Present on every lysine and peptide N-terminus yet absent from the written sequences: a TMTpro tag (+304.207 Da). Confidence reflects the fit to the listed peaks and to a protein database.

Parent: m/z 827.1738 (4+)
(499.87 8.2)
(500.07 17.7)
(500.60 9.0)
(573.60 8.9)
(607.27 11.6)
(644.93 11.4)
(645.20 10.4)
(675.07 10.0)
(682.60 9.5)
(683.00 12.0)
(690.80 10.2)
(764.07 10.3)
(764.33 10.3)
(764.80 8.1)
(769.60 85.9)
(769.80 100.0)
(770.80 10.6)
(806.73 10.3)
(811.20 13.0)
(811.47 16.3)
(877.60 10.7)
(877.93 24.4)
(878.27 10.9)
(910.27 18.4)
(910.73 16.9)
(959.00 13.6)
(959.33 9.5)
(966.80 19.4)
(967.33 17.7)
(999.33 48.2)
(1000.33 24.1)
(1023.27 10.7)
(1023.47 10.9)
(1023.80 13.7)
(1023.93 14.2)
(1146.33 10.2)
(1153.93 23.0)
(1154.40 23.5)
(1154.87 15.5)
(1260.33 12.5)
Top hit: NKDQQSAFYEILNM[Oxidation]PNLNEEQR (prob. 0.90)
Mods: oxidation on M14
Elemental formula: C130[13C]14H227N35[15N]4O47S
Calculated monoisotopic mass: 3304.6643 Da
Cleavages seen: 8 of 21
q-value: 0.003
Taxon: Staphylococcus aureus
Precursor neutral mass: 3304.666 Da
Cleavage: one end was not made by the enzyme
What each peak is: [(999.33, "y8"), (1000.33, "y8 isotope"), (1154.40, "b14(2+)"), (910.27, "b10(2+)"), (967.33, "b11(2+)"), (1023.93, "b12(2+)"), (1260.33, "y10"), (764.33, "b8(2+)"), (690.80, "b7(2+)"), (1146.33, "y9"), (675.07, "y5"), (573.60, "y9(2+)")]

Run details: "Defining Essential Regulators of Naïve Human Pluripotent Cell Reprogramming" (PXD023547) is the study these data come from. The sample was prepared from Homo sapiens. The sample: material: pluripotent stem cell chromatin; extract: anti-PCGF3+5 chromatin immunoprecipitation (RIME). The digestion used trypsin. Setup: Orbitrap Fusion Lumos, CID. Low-resolution MS/MS; allow 0.5 m/z on fragment masses.